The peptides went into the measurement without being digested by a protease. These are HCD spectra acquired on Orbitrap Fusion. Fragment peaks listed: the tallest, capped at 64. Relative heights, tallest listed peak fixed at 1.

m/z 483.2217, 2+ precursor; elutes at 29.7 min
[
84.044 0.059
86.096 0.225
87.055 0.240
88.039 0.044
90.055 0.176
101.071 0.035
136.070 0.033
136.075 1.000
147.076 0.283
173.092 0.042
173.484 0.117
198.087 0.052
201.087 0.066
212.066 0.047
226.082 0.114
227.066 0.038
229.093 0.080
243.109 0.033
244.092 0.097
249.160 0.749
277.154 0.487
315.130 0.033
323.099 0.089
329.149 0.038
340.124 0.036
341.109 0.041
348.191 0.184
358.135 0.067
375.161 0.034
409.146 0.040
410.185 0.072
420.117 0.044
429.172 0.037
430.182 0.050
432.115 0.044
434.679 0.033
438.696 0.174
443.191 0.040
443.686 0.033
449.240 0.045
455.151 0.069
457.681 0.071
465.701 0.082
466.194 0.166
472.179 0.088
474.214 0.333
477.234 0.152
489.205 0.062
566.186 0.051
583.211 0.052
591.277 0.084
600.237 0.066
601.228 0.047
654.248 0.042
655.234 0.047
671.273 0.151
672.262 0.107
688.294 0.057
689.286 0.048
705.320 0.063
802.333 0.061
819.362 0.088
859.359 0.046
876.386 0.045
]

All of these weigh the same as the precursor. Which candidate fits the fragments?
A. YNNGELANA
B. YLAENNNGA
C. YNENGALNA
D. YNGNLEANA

B, peptide YLAENNNGA.

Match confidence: 0.99
Fragment assignments: 84.04: immonium E-H2O, 86.10: immonium L/I, 87.06: immonium N, 90.06: y1, 136.08: immonium Y, 147.08: y2, 173.09: int AE-CO, 201.09: int AE, 229.09: int NN, 243.11: y3-H2O, 244.09: y3-NH3, 249.16: a2, 277.15: b2, 315.13: int AEN, 348.19: b3, 358.14: y4-NH3, 375.16: y4, 429.17: int AENN, 449.24: a4, 472.18: y5-NH3, 474.21: p-H2O²⁺, 477.23: b4, 489.21: y5, 591.28: b5, 600.24: y6-H2O, 671.27: y7-H2O, 672.26: y7-NH3, 688.29: b6-NH3, 689.29: y7, 705.32: b6, 802.33: b7-NH3, 819.36: b7, 859.36: b8-NH3, 876.39: b8